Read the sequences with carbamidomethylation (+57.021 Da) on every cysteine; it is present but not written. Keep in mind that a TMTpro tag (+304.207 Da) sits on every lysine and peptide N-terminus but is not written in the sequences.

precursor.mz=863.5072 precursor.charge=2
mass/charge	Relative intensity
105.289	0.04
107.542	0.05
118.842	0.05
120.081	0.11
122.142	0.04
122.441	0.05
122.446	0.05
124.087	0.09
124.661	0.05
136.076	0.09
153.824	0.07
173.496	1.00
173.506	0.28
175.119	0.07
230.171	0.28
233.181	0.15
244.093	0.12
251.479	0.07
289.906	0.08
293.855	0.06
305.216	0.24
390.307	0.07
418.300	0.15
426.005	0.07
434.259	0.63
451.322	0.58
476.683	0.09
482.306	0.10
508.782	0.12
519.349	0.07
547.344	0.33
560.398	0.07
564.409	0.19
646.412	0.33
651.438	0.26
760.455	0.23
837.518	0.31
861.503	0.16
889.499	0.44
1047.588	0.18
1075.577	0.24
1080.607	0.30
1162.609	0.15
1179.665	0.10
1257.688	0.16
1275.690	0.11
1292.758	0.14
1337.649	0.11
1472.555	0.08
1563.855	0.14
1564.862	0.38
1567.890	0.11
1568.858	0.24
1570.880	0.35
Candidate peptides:
- ELVNEWSLK (near certain)
Formula: C67[13C]14H130N14[15N]4O22
Monoisotopic mass: 1724.9958 Da
Explained intensity: 52%
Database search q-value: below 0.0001
Protein's organism: Mus musculus
Order not shown by the fragments: none
Annotated peaks: internal-NE 244.093 | tag ion 305.216 | b(1) 434.259 | y(1) 451.322 | a(2) 519.349 | b(2) 547.344 | y(2) 564.409 | b(3) 646.412 | y(3) 651.438 | b(4) 760.455 | y(4) 837.518 | a(5) 861.503 | b(5) 889.499 | a(6) 1047.588 | b(6) 1075.577 | y(6) 1080.607 | b(7) 1162.609 | y(7) 1179.665 | b(8)-H2O 1257.688 | b(8) 1275.690 | y(8) 1292.758

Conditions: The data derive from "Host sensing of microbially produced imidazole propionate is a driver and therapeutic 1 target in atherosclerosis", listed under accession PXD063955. Derived from Mus musculus. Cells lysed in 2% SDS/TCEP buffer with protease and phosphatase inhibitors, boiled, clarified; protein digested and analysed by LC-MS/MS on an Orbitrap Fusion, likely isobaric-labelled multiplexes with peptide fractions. The sample was digested using trypsin. Spectra were acquired by HCD fragmentation; the instrument was Orbitrap Fusion.